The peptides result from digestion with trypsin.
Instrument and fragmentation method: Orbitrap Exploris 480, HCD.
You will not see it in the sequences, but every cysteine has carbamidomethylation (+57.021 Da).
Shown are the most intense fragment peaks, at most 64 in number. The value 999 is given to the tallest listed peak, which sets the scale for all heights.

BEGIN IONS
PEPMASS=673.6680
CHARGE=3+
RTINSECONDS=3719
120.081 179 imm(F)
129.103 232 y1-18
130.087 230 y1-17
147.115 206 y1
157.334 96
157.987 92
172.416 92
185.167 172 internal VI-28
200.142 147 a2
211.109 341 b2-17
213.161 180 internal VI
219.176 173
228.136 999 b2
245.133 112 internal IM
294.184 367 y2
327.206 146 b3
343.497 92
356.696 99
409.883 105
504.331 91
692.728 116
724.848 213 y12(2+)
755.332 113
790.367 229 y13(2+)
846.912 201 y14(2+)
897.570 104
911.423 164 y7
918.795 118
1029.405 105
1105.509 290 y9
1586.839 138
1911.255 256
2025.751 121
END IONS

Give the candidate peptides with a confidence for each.
1. VQVIMTELGHMEDEIFK (confidence 99%)